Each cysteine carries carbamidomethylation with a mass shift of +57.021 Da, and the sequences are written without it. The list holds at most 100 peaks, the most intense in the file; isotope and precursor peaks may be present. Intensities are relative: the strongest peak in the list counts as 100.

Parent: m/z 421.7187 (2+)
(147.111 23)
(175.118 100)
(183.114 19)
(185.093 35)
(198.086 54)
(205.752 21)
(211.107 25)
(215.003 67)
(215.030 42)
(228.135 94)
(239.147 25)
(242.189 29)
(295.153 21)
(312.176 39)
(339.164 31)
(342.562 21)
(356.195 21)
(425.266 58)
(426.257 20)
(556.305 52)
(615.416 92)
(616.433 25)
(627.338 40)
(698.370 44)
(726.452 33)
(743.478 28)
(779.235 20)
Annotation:
y1 175.118
y2 312.176
y3 425.266
y4 556.305
y5 627.338
y6 698.370
y2-NH3 295.153
b3-H2O 198.086
Leading candidate: GSAAMLHR
Probability: 0.99
Competing matches: none
Molecular formula: C34H59N13O10S
Mass error: -0.0 ppm
Matched intensity: 38%
Precursor neutral mass: 841.423 Da
Residues the ladder does not order: G1-S2

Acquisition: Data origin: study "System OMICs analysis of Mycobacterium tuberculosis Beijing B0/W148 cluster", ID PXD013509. Origin (species): Mycobacterium tuberculosis. Enzyme used for proteolysis: trypsin. Instrument used: Q Exactive.